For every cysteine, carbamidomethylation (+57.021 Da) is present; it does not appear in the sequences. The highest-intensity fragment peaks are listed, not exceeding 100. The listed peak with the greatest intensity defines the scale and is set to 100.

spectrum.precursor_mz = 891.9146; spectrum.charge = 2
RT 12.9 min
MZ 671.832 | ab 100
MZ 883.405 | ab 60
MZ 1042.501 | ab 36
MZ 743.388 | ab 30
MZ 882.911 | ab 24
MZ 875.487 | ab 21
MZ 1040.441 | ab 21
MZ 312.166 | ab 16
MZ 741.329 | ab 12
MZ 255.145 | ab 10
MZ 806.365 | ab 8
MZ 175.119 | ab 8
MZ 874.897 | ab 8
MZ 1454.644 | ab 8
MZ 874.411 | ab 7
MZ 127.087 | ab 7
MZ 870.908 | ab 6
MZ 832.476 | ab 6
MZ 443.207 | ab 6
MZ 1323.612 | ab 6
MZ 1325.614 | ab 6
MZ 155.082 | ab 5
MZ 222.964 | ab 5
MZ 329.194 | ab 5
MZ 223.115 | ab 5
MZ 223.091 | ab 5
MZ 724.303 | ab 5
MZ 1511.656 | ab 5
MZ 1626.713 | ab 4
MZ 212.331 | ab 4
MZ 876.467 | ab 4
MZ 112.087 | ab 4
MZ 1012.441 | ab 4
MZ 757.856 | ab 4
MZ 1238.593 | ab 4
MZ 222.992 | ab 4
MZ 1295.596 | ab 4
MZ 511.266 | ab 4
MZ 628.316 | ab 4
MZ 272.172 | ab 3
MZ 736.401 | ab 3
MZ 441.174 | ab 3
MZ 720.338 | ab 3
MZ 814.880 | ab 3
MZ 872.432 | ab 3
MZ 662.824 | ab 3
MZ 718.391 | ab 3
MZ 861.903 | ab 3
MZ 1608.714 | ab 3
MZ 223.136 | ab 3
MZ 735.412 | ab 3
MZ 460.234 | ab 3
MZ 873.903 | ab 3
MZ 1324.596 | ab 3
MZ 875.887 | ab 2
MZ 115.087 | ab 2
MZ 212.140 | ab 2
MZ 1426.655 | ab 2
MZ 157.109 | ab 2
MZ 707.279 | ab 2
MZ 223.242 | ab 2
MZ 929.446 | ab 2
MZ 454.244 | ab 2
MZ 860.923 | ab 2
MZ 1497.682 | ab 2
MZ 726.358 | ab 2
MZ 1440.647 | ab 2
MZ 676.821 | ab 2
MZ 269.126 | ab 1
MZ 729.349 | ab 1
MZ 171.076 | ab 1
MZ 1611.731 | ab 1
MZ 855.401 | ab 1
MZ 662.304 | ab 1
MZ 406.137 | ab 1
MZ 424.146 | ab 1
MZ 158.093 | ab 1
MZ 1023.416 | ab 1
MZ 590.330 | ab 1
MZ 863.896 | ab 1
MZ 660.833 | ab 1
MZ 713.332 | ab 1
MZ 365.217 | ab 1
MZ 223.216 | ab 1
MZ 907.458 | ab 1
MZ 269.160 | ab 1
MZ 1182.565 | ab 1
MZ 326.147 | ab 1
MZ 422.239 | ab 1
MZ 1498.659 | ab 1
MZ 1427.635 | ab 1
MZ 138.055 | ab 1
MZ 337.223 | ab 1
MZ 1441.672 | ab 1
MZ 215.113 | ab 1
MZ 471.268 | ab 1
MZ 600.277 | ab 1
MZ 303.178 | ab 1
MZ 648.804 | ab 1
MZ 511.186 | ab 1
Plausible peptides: not identified
Measured neutral mass: 1781.815 Da

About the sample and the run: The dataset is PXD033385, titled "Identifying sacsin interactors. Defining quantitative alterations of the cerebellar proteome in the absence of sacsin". Species listed for the study: Homo sapiens and Mus musculus. The sample: strain: SH-SY5Y; material: SH-SY5Y cells differentiated into neurons; genotype: wild type; treatment: anti-sacsin immunoprecipitation; extract: sacsin immunoprecipitation eluate; method: Q Exactive HF. Enzyme: trypsin. Fragmentation | HCD.